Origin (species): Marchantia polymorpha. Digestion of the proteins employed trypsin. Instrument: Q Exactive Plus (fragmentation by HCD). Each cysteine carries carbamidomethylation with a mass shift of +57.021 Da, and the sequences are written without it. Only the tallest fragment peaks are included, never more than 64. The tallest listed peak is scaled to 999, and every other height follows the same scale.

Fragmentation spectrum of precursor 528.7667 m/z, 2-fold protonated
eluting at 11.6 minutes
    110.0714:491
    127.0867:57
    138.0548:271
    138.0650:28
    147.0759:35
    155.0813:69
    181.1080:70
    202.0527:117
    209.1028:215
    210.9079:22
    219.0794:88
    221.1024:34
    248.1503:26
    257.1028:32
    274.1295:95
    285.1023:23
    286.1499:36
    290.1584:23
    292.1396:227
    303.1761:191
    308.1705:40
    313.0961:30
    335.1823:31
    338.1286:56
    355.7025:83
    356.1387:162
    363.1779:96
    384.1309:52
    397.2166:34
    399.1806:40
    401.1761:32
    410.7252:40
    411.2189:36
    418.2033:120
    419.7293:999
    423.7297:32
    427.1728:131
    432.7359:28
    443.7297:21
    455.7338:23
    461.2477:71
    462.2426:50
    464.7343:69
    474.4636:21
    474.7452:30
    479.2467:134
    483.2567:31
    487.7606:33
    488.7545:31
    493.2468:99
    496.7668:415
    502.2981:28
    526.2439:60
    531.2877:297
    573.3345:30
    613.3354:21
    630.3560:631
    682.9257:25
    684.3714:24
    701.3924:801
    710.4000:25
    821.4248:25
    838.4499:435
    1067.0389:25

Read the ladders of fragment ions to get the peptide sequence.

Precursor neutral mass is 1055.519 Da (m/z 528.7667, charge state 2+).

y ladder, read from the C-terminal end, beginning with water plus a proton (19.018):
y1 147.0759: +128.0581 = Q
y2 303.1761: +156.1002 = R
y3 418.2033: +115.0272 = D
y4 531.2877: +113.0844 = L/I
y5 630.3560: +99.0683 = V
y6 701.3924: +71.0364 = A
y7 838.4499: +137.0575 = H
Delta mass, final y ion to intact peptide (MH+): 218.08 = tentatively A + M(+15.99), or M + S, order unknown

b series from the N-terminal end, starting value H+ (1.007):
b2 219.0794: +218.0721 = tentatively A + M(+15.99), or M + S, order unknown
b3 356.1387: +137.0593 = H
b4 427.1728: +71.0341 = A
b5 526.2439: +99.0711 = V

What the steps support is <218.0721>HAVLDRQ; they leave the rest open. I and L are not distinguished.

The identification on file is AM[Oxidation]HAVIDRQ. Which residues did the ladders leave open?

AM[Oxidation] accounts for the 218.0721 gap (calc. 218.073).
Peptide mass: 1055.518 Da (calculated).

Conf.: 0.99
Annotated peaks:
immonium H 110.07
y1 147.08
b2-CH4SO 155.08
internal HA-CO 181.11
internal HA 209.10
b2 219.08
internal M[Oxidation]H 285.10
y2-NH3 286.15
b3-CH4SO 292.14
y2 303.18
internal HAV 308.17
b3-H2O 338.13
b3 356.14
b4-CH4SO 363.18
a4 399.18
y3-NH3 401.18
y7-H2O 2+ 410.73
y7-NH3 2+ 411.22
y3 418.20
y7 2+ 419.73
b4 427.17
b8 2+ 455.73
y8-CH4SO 2+ 461.25
b5-CH4SO 462.24
y8 2+ 493.25
precursor-CH4SO 2+ 496.77
b5 526.24
y4 531.29
y5-NH3 613.34
y5 630.36
y6-NH3 684.37
y6 701.39
y7-NH3 821.42
y7 838.45